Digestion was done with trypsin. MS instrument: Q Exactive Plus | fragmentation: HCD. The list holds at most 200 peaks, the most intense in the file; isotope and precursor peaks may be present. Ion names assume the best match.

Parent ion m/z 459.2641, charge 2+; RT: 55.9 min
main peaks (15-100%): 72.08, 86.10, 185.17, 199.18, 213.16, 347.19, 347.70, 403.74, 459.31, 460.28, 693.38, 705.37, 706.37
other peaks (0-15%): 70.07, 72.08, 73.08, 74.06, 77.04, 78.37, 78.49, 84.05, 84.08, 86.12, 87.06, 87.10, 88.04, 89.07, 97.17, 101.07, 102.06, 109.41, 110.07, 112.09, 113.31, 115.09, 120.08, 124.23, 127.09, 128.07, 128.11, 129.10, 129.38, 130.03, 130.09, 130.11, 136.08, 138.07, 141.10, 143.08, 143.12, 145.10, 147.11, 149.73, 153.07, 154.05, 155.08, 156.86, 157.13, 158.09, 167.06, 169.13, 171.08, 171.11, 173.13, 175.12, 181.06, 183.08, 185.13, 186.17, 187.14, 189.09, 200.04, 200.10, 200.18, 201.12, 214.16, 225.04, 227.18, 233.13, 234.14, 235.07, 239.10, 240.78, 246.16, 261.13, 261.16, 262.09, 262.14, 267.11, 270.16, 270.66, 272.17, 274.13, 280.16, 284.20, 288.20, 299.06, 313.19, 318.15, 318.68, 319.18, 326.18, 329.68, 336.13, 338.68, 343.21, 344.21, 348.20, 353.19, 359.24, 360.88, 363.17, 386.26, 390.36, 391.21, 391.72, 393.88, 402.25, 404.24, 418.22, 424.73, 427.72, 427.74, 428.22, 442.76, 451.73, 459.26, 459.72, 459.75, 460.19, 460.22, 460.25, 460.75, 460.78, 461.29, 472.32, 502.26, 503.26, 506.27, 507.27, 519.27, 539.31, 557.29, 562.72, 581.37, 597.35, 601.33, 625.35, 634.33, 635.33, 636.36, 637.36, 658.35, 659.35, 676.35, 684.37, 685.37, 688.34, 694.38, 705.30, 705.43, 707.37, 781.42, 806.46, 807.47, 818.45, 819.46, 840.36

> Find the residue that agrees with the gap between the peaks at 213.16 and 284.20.
The spacing comes out at 71.04. That corresponds to alanine (A), residue mass 71.04.

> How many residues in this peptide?
8 amino acid residues.

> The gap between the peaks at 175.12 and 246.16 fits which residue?
Delta = 71.04; match: alanine (A) (residue mass 71.04).

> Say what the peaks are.
y1	175.12
y2	246.16
y3	343.21
y4	506.27
y5	634.33
y6	705.37
y6++	353.19
y7	818.45
b2	213.16
b3	284.20
y1-NH3	158.09
y3-NH3	326.18
y6-NH3	688.34
a2	185.17
internal IA-CO	157.13
internal IA	185.13
internal AQ	200.10
internal IAQ	313.19
internal AQY	363.17
internal AQYP	460.22
immonium P	70.07
immonium V	72.08
immonium Q-NH3	84.05
immonium L/I	86.10
immonium Q	101.07
immonium R-NH3	112.09
immonium Y	136.08
immonium V 13C	73.08
immonium L/I 13C	87.10
a2 13C	186.17
b2 13C	214.16
y3 13C	344.21
y4 13C	507.27
y5 13C	635.33
y6 13C	706.37
y6 13C2	707.37

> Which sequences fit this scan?
VIAQYPAR
Confidence in the match: secure

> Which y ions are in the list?
y1, y2, y3, y4, y5, y6 and y7.

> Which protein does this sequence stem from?
Exocyst complex component 1 (Sec3, Q9VVG4), residues 807 to 814.